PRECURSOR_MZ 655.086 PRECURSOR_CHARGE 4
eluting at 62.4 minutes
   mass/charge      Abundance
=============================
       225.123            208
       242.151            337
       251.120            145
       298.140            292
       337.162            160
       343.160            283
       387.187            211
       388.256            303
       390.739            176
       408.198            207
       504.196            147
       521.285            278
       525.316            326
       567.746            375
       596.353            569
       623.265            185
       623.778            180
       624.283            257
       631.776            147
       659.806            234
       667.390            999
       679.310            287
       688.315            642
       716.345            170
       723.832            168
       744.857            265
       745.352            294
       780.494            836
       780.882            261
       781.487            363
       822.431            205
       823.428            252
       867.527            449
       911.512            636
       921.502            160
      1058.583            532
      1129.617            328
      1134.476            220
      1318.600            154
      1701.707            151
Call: LQDGGHHIVDSSELAFMLAAHGAIK
How sure: near certain
Mods: none
Monoisotopic mass: 2616.3119 Da
Observed mass: 2616.315 Da
Order taken from the database: L1-Q2, D3-S11, S12-E13, G22-K25
Annotation: 225.123 b2-NH3 | 242.151 b2 | 337.162 internal AAHG | 387.187 b11³⁺ | 388.256 y4 | 390.739 y8²⁺ | 521.285 y10-NH3²⁺ | 525.316 y5 | 596.353 y6 | 667.390 y7 | 679.310 b13-H2O²⁺ | 688.315 b13²⁺ | 744.857 b14²⁺ | 745.352 b14²⁺+i | 911.512 y9 | 1058.583 y10 | 1129.617 y11

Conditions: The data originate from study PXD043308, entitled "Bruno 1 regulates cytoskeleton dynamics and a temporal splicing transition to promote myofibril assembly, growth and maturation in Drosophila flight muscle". The material is from Drosophila melanogaster. Sample details: material: flight muscle. Enzyme used for proteolysis: trypsin. Fragment spectra were generated by HCD and measured on Q Exactive HF.